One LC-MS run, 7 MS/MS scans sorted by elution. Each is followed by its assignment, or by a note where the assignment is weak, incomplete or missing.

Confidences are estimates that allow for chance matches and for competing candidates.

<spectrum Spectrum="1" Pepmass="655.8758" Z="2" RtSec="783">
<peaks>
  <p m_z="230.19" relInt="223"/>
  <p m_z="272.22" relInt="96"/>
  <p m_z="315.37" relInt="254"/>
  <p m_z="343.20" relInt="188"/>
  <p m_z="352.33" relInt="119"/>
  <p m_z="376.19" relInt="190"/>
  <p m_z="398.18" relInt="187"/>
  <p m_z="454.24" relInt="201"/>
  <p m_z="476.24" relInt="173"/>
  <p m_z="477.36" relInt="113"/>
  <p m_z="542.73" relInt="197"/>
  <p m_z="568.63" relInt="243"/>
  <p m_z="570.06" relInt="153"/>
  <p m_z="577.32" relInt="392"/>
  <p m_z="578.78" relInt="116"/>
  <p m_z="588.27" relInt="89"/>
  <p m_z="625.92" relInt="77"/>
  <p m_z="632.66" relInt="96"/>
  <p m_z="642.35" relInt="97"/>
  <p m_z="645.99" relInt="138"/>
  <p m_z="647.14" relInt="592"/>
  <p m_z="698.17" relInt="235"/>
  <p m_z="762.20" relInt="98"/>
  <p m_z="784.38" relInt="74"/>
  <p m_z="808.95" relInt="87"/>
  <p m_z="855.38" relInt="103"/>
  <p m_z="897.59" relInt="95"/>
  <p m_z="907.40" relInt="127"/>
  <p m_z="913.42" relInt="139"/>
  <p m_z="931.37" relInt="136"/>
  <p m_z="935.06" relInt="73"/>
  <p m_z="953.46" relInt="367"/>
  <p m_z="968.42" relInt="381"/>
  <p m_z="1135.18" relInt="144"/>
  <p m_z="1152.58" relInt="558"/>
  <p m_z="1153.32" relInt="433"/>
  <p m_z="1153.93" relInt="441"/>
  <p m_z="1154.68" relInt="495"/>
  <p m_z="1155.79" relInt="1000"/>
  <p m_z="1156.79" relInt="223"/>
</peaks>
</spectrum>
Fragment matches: 376.19: y1+, 698.17: y4+, 968.42: y7+, 343.20: b1+, 784.38: b6+, 642.35: a5+, 907.40: a7+, 647.14: precursor-H2O++
Best hit: [TMT6plex]-LAQAGNEK[TMT6plex] with a sodium ion in place of a proton (+21.982 Da) (unlocalised) (90%)

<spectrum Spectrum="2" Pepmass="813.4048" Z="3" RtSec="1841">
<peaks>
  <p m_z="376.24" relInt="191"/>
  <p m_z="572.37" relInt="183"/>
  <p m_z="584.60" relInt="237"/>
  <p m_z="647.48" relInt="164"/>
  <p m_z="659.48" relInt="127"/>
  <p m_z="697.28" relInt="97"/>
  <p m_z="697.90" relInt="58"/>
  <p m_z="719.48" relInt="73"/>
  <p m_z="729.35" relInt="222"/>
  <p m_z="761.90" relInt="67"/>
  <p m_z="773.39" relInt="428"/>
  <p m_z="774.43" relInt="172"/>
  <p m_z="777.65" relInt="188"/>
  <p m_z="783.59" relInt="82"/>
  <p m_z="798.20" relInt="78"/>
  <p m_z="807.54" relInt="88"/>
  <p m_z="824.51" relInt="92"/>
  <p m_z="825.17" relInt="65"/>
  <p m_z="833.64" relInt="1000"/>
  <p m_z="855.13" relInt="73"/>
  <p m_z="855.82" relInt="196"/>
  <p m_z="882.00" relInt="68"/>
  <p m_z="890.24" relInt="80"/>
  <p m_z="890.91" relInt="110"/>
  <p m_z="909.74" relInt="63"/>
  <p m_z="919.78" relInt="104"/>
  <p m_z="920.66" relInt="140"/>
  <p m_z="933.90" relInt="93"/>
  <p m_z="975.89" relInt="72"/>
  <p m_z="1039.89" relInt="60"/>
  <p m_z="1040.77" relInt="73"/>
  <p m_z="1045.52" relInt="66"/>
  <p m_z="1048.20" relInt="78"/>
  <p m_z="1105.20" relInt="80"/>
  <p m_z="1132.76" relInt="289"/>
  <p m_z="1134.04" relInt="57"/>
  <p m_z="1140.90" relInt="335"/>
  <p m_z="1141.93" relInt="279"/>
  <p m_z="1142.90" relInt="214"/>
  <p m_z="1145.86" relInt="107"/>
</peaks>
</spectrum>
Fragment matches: 376.24: y1+, 572.37: y3+, 659.48: y4+, 773.39: y5+, 1145.86: y9+, 697.28: y11++, 777.65: y12++, 855.82: y14++, 919.78: y15++, 1048.20: y17++, 729.35: b4+, 1045.52: b7+, 647.48: b9++, 719.48: b11++, 833.64: b13++, 890.24: b14++, 933.90: b15++, 824.51: b13-H2O++, 807.54: precursor-H2O+++, 774.43: y5+ isotope
Best hit: [TMT6plex]-NQQEGVC[Carbamidomethyl]PEGSIDNSPVK[TMT6plex], carrying a sodium ion in place of a proton (+21.982 Da) at an undetermined site (90%)

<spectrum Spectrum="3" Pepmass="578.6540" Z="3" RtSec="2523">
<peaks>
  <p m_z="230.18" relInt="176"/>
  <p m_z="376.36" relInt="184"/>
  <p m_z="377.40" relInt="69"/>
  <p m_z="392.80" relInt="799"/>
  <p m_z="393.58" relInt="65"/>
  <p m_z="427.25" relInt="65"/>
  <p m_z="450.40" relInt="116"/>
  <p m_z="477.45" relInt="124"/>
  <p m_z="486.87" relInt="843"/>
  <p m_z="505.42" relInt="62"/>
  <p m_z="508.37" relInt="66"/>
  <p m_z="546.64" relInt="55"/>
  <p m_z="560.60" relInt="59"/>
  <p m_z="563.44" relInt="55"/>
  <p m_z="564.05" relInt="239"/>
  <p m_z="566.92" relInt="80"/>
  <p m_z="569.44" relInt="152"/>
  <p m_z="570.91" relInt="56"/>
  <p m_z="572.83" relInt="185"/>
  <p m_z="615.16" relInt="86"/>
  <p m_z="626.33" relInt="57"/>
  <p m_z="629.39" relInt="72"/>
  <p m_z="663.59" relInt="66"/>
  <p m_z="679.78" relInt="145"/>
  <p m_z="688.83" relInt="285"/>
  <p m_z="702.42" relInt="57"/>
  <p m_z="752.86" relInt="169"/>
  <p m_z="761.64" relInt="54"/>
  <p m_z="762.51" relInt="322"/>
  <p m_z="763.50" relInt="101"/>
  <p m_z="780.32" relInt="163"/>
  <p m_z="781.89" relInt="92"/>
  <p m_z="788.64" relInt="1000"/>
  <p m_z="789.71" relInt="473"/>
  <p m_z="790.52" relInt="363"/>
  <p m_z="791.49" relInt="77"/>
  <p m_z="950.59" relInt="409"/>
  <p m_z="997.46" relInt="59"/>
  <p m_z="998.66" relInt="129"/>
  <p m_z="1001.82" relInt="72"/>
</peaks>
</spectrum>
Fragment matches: 376.36: y1+, 477.45: y2+, 663.59: y4+, 762.51: y5+, 450.40: y6++, 564.05: y8++, 702.42: y10++, 486.87: b6++, 629.39: b9++, 679.78: b10++, 570.91: b8-H2O++, 572.83: precursor-H2O+++, 763.50: y5+ isotope
Best hit: [TMT6plex]-TYNNLDVSVTK[TMT6plex] plus a sodium ion in place of a proton (+21.982 Da), site not determined (40%)

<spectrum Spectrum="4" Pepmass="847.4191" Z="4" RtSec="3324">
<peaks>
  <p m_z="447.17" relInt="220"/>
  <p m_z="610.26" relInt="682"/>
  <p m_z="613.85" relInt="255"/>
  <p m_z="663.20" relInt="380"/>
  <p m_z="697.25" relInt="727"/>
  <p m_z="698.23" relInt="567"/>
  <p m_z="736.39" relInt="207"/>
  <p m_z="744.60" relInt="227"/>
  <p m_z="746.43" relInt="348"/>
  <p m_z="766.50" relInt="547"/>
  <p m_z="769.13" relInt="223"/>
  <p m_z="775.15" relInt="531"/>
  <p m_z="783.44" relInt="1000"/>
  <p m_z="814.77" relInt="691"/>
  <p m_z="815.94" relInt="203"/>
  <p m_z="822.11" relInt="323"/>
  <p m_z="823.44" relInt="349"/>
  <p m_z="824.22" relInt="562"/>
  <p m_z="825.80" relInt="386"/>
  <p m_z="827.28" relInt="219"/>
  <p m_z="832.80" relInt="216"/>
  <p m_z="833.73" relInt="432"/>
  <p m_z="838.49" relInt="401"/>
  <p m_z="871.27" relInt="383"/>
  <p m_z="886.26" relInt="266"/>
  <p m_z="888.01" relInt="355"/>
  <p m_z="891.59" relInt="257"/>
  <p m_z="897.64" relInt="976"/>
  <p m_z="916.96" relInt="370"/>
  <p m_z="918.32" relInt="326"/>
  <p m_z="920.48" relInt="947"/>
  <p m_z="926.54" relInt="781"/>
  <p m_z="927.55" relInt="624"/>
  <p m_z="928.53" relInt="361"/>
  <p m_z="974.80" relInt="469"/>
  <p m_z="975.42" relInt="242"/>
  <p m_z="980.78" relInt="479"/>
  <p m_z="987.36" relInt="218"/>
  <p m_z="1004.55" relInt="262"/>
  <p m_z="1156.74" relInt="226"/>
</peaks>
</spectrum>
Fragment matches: 447.17: y2+, 610.26: y3+, 697.25: y4+, 871.27: y14++, 920.48: b6+, 766.50: b11++, 823.44: b12++, 987.36: y16-H2O++
Best hit: [TMT6plex]-TTYPIDETMIHNGPPHSSNFGYSYAK[TMT6plex] selected as M+1 (65%); alternatively [TMT6plex]-TTYPIDETMIHN[Deamidated]GPPHSSNFGYSYAK[TMT6plex] (10%); alternatively [TMT6plex]-TTYPIDETMIHNGPPHSSN[Deamidated]FGYSYAK[TMT6plex] (10%)
A deamidated peptide is hard to tell from a heavier isotope of the unmodified one.

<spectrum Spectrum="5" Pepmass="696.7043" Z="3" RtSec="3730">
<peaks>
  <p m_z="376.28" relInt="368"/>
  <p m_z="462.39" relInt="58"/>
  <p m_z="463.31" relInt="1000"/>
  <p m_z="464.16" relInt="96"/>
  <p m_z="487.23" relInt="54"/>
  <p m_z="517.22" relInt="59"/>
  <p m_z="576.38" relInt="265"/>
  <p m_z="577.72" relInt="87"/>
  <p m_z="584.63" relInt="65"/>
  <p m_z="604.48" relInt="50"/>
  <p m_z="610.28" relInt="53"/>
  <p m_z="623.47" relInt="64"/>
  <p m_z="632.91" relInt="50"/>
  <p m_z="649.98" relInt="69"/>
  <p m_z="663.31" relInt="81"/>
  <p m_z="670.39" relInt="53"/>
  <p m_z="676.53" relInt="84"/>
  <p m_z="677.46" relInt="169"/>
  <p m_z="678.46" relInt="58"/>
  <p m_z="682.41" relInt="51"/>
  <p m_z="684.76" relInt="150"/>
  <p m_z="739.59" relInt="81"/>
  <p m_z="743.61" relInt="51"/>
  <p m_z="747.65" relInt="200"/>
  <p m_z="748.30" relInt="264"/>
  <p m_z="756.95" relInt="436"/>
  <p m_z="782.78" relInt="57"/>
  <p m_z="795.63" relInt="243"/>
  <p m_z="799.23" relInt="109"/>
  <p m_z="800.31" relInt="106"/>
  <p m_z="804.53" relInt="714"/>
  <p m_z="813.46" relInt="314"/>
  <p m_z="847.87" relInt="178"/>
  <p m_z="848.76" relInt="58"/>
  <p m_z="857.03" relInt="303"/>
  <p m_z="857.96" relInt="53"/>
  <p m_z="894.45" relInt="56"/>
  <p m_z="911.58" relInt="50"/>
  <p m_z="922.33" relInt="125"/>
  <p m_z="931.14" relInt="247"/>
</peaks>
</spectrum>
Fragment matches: 376.28: y1+, 463.31: y2+, 576.38: y3+, 677.46: y4+, 911.58: y6+, 931.14: y14++, 632.91: b11++, 756.95: b13++, 813.46: b14++, 857.03: b15++, 894.45: y6-NH3+, 804.53: b14-H2O++, 847.87: b15-H2O++, 464.16: y2+ isotope, 678.46: y4+ isotope
Best hit: NIVQEDHPIMSFTISK[TMT6plex] (99%)

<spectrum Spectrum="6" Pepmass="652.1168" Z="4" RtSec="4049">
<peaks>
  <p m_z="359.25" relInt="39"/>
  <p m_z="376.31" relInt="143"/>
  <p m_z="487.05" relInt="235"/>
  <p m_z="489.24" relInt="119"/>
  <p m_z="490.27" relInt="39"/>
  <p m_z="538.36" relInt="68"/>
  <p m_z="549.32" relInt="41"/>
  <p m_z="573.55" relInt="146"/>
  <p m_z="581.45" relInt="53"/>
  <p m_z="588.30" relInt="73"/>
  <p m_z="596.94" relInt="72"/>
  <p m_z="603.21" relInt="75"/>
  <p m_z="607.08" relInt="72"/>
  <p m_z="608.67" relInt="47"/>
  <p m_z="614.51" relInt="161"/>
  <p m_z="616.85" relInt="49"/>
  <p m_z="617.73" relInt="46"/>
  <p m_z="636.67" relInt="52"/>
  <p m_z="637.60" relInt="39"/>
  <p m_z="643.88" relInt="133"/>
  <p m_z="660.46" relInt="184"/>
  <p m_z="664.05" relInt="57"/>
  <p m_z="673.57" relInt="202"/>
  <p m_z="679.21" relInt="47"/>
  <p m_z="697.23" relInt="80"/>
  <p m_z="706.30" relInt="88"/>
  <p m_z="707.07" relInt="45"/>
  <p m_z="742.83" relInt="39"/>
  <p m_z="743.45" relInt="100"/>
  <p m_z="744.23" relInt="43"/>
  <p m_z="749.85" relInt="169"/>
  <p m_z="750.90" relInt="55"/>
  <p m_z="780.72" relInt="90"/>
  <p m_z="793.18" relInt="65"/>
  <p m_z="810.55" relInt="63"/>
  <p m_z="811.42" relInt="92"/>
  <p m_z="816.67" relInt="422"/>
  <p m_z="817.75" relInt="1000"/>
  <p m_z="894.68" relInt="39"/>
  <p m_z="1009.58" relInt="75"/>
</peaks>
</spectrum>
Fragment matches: none
Best hit: unidentified

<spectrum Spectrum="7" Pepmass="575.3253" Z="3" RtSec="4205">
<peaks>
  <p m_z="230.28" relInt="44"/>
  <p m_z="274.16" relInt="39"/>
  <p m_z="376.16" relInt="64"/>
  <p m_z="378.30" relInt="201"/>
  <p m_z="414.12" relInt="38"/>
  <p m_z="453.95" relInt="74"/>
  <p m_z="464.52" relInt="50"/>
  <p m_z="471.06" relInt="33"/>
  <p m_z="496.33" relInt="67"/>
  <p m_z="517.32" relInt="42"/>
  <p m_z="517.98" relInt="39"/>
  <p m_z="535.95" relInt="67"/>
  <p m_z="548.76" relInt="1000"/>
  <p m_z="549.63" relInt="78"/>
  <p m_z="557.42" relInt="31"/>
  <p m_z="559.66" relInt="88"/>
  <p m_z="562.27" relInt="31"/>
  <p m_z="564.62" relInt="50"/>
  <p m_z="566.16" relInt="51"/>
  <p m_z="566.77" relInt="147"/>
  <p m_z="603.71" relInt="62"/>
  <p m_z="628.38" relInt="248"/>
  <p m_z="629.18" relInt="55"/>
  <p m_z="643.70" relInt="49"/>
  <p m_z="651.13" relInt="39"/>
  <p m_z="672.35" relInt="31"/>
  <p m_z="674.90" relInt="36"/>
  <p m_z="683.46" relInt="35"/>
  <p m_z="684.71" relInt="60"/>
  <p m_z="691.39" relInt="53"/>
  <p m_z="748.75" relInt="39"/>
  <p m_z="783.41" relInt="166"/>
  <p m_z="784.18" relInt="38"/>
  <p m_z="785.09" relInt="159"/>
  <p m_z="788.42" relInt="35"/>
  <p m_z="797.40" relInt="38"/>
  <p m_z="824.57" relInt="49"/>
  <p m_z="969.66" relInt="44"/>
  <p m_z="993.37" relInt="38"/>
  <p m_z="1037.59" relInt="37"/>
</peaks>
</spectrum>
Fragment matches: none
Best hit: none found

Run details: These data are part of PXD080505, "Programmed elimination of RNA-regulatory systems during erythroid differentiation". The study covers Homo sapiens and Mus musculus. Conditions of this sample: material: sorted blood reticulocytes; method: TMT multiplexed, SPS-MS3 with FAIMS; fraction: BPRP fraction 06. Enzyme used for proteolysis: trypsin. Acquired with CID fragmentation. Fragment tolerance: 0.5 m/z.